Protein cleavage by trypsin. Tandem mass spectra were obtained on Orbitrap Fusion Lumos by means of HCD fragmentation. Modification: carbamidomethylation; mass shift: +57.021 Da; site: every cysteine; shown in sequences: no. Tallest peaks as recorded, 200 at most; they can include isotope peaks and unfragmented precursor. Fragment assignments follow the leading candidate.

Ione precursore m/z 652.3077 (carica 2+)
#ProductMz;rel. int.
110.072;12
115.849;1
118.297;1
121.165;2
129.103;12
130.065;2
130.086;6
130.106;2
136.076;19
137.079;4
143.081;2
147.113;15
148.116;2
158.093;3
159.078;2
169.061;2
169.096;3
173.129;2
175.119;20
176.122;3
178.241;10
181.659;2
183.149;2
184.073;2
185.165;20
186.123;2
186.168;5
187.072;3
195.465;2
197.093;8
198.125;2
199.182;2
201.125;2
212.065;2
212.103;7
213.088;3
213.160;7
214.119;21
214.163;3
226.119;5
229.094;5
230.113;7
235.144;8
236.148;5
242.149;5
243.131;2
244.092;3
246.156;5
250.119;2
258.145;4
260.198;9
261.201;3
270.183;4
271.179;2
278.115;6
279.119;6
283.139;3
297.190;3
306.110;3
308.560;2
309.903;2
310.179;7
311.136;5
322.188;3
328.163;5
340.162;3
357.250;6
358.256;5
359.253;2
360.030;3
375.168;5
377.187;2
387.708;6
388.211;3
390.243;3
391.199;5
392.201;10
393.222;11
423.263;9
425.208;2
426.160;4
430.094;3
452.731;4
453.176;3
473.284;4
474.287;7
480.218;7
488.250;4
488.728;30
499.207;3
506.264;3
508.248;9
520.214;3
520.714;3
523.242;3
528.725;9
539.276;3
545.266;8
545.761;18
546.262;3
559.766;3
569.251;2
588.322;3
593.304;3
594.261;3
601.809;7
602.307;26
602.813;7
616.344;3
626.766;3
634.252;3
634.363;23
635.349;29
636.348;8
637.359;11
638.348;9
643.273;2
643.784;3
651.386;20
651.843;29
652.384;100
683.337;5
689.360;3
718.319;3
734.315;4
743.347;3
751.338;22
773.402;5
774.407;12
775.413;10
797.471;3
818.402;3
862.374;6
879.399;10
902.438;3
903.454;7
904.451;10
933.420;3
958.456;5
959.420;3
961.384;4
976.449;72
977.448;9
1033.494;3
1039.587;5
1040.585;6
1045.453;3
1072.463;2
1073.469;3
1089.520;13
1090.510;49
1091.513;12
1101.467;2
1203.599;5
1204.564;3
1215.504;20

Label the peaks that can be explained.
175.119 = y1 | 322.188 = y2 | 393.222 = y3 | 508.248 = y4 | 751.338 = y6 | 879.399 = y7 | 976.449 = y8 | 488.728 = y8++ | 214.119 = b2 | 328.163 = b3 | 158.093 = y1-NH3 | 734.315 = y6-NH3 | 862.374 = y7-NH3 | 959.420 = y8-NH3 | 480.218 = y8-NH3++ | 1073.469 = y9-NH3 | 594.261 = y10-NH3++ | 197.093 = b2-NH3 | 311.136 = b3-NH3 | 186.123 = a2 | 340.162 = internal NPQ | 176.122 = y1 isotope | 977.448 = y8 isotope

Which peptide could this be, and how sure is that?
#1 VNNPQNEDAFR - near certain

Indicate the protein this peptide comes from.
Trk system potassium uptake protein TrkA (Moth_1348, Q2RIS8), residues 99 to 109; it is shared, with other genes numbering 2.

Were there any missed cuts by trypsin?
The peptide contains none.